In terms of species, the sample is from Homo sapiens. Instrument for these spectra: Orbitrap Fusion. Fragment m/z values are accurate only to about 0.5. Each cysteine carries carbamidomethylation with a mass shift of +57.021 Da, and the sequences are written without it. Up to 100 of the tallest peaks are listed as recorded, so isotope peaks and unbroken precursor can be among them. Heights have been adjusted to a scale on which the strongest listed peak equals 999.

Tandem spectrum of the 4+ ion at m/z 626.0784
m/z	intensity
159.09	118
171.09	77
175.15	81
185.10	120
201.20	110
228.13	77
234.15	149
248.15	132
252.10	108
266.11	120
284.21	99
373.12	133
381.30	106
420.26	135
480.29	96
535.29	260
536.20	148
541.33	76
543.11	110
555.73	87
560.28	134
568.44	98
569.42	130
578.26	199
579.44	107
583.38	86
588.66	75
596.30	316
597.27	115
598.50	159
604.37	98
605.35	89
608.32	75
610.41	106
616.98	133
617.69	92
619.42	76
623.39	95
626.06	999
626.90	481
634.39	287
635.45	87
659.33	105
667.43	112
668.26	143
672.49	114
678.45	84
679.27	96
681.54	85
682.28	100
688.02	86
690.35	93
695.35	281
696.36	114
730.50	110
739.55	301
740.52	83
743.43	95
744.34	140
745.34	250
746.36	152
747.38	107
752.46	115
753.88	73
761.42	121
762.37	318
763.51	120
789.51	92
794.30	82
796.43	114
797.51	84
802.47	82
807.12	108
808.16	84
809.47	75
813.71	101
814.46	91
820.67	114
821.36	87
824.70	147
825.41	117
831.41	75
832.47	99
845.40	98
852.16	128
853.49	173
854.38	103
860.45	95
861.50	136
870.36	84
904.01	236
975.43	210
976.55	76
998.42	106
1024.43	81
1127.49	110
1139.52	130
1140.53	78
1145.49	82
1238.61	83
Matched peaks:
ion	m/z
y(2) +EK(+8.01)	284.21
y(3) +K(+8.01)	420.26
y(4) +D	535.29
y(5) +V	634.39
y(6) +Q	762.37
y(7) +V	861.50
y(8) +Y	1024.43
y(9) +D	1139.52
y(10) +V	1238.61
y(11) 2+ +K(+8.01)	688.02
y(12) 2+ +E	752.46
y(14) 2+ +SD	853.49
y(15) 2+ +T	904.01
b(2) +K(+8.01)P	234.15
b(6)	596.30
b(7) +V	695.35
b(8) +T	796.43
b(10) +SD	998.42
b(11) +E	1127.49
b(14) 2+ +K(+8.01)VD	739.55
b(15) 2+ +Y	821.36
b(16) 2+ +V	870.36
y(12)-H2O 2+	743.43
b(6) M+1	597.27
y(5) M+1	635.45
b(7) M+1	696.36
y(6) M+1	763.51
y(9) M+1	1140.53
Leading candidate: K(+8.01)PSTSSVTSDEK(+8.01)VDYVQVDK(+8.01)EK(+8.01) - 99%
Mods: a heavy SILAC label on K1, a heavy SILAC label on K12, a heavy SILAC label on K20 and a heavy SILAC label on K22
Formula: C81[13C]24H173N19[15N]8O41
Intensity explained: 32%
From protein: GRB2-associated-binding protein 2 (GAB2, Q9UQC2)
Protein positions: 629-650
Organism: Homo sapiens
Residues whose order the peaks leave open: K1-P2, S3-S6, S9-D10, E21-K22